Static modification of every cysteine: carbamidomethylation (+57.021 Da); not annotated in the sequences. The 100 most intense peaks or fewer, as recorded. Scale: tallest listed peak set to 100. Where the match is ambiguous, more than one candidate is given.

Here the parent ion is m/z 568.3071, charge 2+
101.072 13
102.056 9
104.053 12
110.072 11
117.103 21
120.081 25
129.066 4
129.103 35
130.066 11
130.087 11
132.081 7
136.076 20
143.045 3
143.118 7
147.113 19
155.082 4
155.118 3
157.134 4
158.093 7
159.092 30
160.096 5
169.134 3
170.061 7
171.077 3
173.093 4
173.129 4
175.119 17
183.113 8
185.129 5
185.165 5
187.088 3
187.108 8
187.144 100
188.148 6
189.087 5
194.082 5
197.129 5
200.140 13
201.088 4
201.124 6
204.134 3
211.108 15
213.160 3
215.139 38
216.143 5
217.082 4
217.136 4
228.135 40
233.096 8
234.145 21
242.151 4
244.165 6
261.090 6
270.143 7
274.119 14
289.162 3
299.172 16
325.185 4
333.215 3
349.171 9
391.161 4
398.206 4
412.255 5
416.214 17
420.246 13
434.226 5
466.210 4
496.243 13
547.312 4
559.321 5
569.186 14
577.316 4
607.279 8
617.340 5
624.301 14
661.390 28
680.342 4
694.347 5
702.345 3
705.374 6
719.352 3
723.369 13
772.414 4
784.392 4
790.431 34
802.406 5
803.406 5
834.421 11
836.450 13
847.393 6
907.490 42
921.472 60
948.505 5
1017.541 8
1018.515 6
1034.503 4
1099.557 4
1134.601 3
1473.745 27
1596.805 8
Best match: TLMEGAISSVK
Confidence: 98%
Modified residues: none | Formula: C48H86N12O17S | Intensity explained: 35% | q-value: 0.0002 | Measured neutral mass: 1134.600 Da | Order taken from the database: T1-L2, G5-I7, S9-V10
Fragment annotation: a2 (187.144); y9 (921.472); b2 (215.139); y1-H2O (129.103); y8 (790.431); y7 (661.390); y1 (147.113); y4 (420.246); M immonium (104.053); y1-NH3 (130.087); E immonium (102.056); a2 13C (188.148); b2 13C (216.143); b8 (803.406); b2-H2O (197.129); internal GAI (242.151); y8-H2O (772.414); y3 (333.215)

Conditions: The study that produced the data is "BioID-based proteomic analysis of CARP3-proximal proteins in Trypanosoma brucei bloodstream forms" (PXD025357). Organism(s): Trypanosoma brucei. Recorded for this sample: material: cells; time: bloodstream form. Cleavage enzyme: trypsin. Data were collected on Q Exactive. Where isotope peaks gave a fragment's charge, it was converted to its singly charged m/z.